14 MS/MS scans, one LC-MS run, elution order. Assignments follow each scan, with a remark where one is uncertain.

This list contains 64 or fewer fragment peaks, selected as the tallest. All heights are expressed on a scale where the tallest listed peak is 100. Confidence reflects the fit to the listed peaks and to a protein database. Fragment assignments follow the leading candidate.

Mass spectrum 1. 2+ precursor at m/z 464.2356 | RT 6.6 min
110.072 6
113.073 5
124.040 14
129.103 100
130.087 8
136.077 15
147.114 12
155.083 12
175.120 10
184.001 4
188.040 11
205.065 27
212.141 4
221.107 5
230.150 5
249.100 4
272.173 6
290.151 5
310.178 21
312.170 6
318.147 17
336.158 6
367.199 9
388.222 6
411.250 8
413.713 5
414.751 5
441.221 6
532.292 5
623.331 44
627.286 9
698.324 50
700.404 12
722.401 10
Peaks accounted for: 147.114 -> y1 +K, 310.178 -> y2 +Y, 441.221 -> y3 +M, 627.286 -> y5 +AD, 698.324 -> y6 +A, 413.713 -> y7++ +K, 230.150 -> b2 +TK, 129.103 -> y1-H2O, 130.087 -> y1-NH3, 212.141 -> b2-H2O, 136.077 -> imm Y
Proposed sequence: TKAADMYK (high, 98%)
Molecular formula: C40H66N10O13S
Explained intensity: 50%
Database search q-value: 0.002
Source protein: FAD-binding oxidoreductase (C3Y92_05360, A0A4P6HLB4)
Observed mass: 926.457 Da

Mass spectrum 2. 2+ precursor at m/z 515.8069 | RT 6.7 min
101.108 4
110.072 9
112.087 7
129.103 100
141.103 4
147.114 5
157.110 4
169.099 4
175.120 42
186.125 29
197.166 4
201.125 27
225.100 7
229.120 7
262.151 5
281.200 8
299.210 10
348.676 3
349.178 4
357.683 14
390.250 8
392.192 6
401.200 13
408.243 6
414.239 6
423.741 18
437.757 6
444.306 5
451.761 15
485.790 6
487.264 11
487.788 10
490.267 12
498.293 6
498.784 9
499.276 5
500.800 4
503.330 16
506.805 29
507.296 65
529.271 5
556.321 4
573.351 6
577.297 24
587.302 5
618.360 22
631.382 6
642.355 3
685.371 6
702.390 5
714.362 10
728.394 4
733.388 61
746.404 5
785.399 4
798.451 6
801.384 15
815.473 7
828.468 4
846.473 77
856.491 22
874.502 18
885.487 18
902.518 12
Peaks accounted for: 175.120 -> y1 +R, 444.306 -> y3 +IR, 573.351 -> y4 +E, 702.390 -> y5 +E, 815.473 -> y6 +L, 408.243 -> y6++, 902.518 -> y7 +S, 451.761 -> y7++, 587.302 -> b5, 856.491 -> b7 +IR, 157.110 -> y1-H2O, 556.321 -> y4-NH3, 685.371 -> y5-NH3, 798.451 -> y6-NH3, 885.487 -> y7-NH3, 101.108 -> a1, 506.805 -> precursor-H2O++, 507.296 -> precursor-NH3++, 112.087 -> imm R-NH3
Proposed sequence: KSLEEIRR (fairly high, 95%)
Molecular formula: C43H79N15O14
Explained intensity: 30%
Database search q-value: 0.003
Source protein: DNA-directed RNA polymerase subunit alpha (rpoA, A0A4P6HMG9)
Observed mass: 1029.599 Da

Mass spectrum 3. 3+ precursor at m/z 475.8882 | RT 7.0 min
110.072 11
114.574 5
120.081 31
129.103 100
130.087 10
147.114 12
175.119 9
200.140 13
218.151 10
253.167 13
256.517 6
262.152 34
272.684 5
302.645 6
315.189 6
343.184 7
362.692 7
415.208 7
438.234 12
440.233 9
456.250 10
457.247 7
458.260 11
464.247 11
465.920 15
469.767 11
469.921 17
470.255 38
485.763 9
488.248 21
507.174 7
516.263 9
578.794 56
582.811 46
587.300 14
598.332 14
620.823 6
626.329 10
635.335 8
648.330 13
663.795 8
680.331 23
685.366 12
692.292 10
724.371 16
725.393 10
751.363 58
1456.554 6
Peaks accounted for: no assignments
Proposed sequence: no peptide assigned
Observed mass: 1424.643 Da

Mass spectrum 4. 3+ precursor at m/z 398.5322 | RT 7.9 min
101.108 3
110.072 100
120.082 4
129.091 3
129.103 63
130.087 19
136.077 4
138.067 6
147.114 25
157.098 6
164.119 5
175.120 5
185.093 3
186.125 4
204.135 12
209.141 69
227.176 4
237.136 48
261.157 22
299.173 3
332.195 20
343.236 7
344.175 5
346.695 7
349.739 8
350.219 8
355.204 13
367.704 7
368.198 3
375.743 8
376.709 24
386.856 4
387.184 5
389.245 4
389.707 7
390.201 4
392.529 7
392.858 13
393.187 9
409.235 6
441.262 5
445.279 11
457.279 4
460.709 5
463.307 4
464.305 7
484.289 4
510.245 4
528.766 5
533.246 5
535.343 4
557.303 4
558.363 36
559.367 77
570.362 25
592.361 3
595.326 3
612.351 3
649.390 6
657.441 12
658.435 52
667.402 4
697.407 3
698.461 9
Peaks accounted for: no assignments
Proposed sequence: unidentified
Observed mass: 1192.575 Da
Seems to contain ions of: HVLLAGGK, 2+, precursor 397.75. Ions: 147.114 -> y1, 204.135 -> y2, 237.136 -> b2, 261.157 -> y3, 332.195 -> y4, 350.219 -> b3, 445.279 -> y5, 558.363 -> y6

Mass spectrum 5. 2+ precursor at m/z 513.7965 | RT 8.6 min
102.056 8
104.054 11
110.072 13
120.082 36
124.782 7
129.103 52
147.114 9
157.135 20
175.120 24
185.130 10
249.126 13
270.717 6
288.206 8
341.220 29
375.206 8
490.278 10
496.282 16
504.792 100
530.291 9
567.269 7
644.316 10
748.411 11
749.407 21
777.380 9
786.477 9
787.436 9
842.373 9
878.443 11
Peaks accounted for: no assignments
Proposed sequence: no reliable match
Observed mass: 1025.578 Da

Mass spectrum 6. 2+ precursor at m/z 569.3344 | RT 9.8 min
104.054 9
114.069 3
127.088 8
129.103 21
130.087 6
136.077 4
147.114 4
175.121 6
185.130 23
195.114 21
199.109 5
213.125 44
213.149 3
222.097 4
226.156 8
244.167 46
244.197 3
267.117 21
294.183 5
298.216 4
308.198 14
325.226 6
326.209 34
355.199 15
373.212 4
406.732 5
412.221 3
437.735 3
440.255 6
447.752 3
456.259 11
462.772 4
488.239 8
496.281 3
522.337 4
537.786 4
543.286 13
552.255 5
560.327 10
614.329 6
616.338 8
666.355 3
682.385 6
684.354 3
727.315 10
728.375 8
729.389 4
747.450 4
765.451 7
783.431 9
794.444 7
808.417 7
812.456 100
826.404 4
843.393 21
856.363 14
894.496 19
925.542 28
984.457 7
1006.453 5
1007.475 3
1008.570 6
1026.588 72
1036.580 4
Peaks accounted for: no assignments
Proposed sequence: unknown
Observed mass: 1136.654 Da

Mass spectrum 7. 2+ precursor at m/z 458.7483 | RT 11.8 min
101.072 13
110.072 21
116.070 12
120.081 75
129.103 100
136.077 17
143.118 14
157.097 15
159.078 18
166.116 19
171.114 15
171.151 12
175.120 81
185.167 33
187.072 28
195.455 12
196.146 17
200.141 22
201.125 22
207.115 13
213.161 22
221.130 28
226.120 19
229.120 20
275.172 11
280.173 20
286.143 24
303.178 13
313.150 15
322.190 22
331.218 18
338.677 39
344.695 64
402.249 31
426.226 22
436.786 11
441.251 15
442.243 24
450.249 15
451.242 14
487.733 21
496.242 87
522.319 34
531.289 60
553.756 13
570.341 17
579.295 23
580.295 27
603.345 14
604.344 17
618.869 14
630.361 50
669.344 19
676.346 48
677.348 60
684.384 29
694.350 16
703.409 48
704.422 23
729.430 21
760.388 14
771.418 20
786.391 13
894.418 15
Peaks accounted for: no assignments
Proposed sequence: not identified
Observed mass: 915.482 Da

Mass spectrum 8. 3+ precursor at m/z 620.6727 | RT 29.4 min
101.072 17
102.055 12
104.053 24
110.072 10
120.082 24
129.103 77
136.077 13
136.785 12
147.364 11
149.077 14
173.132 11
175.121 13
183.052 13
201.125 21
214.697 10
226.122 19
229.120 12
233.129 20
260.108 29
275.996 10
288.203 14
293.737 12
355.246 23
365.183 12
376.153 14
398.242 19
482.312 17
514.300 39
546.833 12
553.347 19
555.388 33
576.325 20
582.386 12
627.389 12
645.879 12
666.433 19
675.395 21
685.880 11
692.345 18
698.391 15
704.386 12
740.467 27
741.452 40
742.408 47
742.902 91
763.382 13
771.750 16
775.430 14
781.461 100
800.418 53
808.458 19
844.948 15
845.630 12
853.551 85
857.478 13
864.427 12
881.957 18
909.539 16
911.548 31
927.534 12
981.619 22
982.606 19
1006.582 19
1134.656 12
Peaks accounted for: no assignments
Proposed sequence: unassigned
Observed mass: 1858.996 Da
Seems to contain ions of: RVVPTIDPAGIADPVLVK, 3+, precursor 620.71. Ions: 355.246 -> b3, 553.347 -> b5, 555.388 -> y5, 666.433 -> b6, 741.452 -> y7, 781.461 -> b7

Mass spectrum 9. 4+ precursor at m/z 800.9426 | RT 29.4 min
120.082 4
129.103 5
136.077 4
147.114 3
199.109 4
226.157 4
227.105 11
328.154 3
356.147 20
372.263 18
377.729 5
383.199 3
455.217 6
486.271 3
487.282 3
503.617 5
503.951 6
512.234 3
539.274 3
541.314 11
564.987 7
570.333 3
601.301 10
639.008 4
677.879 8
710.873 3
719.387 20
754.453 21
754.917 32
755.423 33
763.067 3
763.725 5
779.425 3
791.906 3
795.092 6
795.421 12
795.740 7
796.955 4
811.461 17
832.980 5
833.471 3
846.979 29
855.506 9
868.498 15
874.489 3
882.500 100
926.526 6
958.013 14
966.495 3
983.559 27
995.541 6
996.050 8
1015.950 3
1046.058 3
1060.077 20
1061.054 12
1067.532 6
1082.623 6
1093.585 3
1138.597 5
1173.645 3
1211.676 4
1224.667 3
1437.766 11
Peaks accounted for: no assignments
Proposed sequence: no confident match
Observed mass: 3199.741 Da

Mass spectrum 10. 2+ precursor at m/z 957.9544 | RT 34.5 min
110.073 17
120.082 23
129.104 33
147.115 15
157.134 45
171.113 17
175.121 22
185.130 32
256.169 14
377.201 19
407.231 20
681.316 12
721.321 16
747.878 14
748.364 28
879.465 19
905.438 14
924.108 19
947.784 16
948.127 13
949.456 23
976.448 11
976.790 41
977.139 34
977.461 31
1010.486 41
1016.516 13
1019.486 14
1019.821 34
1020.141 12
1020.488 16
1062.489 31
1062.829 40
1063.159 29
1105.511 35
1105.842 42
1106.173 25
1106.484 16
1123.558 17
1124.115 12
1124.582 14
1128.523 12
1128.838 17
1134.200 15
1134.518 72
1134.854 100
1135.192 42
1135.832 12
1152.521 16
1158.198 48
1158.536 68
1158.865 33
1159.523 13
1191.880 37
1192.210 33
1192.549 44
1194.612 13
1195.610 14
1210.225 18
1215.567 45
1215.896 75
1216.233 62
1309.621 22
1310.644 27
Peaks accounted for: no assignments
Proposed sequence: no confident match
Observed mass: 1913.894 Da

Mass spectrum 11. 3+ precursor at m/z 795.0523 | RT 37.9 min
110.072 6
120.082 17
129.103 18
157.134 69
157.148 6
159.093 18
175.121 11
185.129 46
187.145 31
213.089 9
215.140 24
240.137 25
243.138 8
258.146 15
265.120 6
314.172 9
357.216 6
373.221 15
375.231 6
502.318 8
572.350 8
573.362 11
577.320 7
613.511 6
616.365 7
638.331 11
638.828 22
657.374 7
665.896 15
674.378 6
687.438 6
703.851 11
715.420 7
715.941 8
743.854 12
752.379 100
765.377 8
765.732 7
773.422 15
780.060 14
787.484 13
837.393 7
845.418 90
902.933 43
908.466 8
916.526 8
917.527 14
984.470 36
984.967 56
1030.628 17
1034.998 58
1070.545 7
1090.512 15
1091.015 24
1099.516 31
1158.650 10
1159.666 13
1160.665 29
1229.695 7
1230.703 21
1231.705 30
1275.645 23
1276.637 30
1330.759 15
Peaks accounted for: no assignments
Proposed sequence: not identified
Observed mass: 2382.135 Da

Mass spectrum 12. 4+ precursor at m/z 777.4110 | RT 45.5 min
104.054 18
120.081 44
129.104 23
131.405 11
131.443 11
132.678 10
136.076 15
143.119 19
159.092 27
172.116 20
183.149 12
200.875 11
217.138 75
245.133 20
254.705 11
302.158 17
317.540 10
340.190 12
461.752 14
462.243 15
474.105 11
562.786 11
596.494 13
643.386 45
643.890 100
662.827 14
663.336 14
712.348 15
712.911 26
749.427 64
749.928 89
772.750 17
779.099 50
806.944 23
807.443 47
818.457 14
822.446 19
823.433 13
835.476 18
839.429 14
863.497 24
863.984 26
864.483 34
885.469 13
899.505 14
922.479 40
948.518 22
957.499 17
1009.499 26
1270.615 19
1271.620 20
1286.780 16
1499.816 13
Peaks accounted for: 643.386 -> y12++, 749.427 -> y14++ +PD, 806.944 -> y15++ +D, 823.433 -> y22+++, 245.133 -> b2 +MI, 302.158 -> b3 +G, 662.827 -> b11++, 217.138 -> a2, 340.190 -> int(PEL), 104.054 -> imm M, 120.081 -> imm F, 159.092 -> imm W, 749.928 -> y14++ 13C
Proposed sequence: MIGISHLWQEEAVDPDPELFAKLAAGLR (fairly high, 90%)
Molecular formula: C141H220N36O41S
Explained intensity: 36%
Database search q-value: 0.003
Source protein: YicC family protein (C3Y92_05495, A0A4P6HIS1)
Observed mass: 3105.615 Da

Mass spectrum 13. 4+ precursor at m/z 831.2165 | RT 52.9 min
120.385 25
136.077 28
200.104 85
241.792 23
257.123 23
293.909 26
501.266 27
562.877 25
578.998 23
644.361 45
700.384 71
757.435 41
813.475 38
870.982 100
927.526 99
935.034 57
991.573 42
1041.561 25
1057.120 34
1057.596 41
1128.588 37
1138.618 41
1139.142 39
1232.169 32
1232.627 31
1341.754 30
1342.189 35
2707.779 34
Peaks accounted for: 700.384 -> y12++, 813.475 -> y14++ +LI, 870.982 -> y15++ +D, 927.526 -> y16++ +L, 1128.588 -> b10
Proposed sequence: KTEILEDLEGINILDLIPDEDVVITLSRR (low, 60%)
Observed mass: 3320.837 Da

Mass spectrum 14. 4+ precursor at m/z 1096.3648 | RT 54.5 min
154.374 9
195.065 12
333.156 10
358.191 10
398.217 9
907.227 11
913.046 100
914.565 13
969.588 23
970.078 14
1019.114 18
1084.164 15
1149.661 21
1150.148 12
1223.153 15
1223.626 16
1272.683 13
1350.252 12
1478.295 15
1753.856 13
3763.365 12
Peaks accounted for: 913.046 -> y17++, 969.588 -> y18++ +I, 1019.114 -> y19++ +V, 1223.153 -> b21++
Proposed sequence: LKVVEAFIESANKPEWMIMEVIPVIPPELRPLVPLDGGR (low, 60%)
Observed mass: 4381.430 Da

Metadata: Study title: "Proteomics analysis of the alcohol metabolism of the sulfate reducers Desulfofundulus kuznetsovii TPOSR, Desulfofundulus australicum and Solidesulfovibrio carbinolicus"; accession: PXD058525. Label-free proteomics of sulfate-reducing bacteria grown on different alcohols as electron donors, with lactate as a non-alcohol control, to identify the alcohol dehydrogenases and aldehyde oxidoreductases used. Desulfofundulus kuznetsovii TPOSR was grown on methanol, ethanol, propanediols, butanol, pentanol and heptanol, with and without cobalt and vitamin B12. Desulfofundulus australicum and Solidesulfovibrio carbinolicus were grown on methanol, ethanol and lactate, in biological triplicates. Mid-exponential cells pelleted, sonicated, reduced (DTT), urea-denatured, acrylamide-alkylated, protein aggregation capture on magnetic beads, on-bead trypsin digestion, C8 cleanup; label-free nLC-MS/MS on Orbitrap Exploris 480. Recorded for this sample: material: cells; genotype: wild type; treatment: electron donor: ethanol; dose: 20 mM; medium: sulfate basal medium with cobalt and vitamin B12; time: mid-exponential phase. Protease for the digest: trypsin. Acquisition details: instrument Orbitrap Exploris 480, fragmentation HCD.